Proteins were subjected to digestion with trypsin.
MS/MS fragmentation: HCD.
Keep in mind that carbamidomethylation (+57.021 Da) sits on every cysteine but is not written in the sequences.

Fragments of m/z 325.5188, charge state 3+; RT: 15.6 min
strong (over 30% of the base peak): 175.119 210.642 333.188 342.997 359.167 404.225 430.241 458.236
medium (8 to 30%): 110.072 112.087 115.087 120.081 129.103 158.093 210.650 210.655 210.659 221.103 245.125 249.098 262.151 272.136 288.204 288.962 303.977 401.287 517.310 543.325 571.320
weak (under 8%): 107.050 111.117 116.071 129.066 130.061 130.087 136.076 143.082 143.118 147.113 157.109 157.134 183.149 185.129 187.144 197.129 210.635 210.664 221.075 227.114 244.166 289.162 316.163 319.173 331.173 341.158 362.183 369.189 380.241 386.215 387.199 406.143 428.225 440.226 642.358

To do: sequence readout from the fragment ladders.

The precursor has m/z 325.5188 and charge 3+, which gives a neutral mass of 973.535 Da.

The y ions, taken from the C-terminus, build up from water plus a proton (19.018):
y1 175.119: +156.101 = R
y2 262.151: +87.032 = S
y3 333.188: +71.037 = A
y4 404.225: +71.037 = A
y5 517.310: +113.085 = L/I
Interval from the last y ion to the full peptide (MH+): 457.23 = an unassigned stretch

b series | from N-terminus | start H+ (1.007):
b2 272.136: +271.129 = a mass that would fit D + R
b3 359.167: +87.031 = S
b4 458.236: +99.069 = V
b5 571.320: +113.084 = L/I
b6 642.358: +71.038 = A
Gap between the last b ion and the whole peptide (MH+, less water): 314.17 = a mass that would fit K + W

Sequence with mass gaps: [271.129]SVLAASR. Read L as L or I.

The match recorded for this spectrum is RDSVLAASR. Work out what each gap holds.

RD weighs 271.128, for the gap of 271.129.
The whole peptide comes to 973.530 Da, against 973.535 measured.

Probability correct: 0.99
Fragment matches: 175.119 y1, 262.151 y2, 333.188 y3, 404.225 y4, 517.310 y5, 272.136 b2, 359.167 b3, 458.236 b4, 571.320 b5, 642.358 b6, 157.109 y1-H2O, 158.093 y1-NH3, 245.125 y2-NH3, 316.163 y3-NH3, 386.215 y4-H2O, 387.199 y4-NH3, 341.158 b3-H2O, 440.226 b4-H2O, 331.173 a3, 430.241 a4, 543.325 a5, 115.087 int(AA-CO), 143.082 int(AA), 157.134 int(LA-CO), 185.129 int(LA), 112.087 imm. R-NH3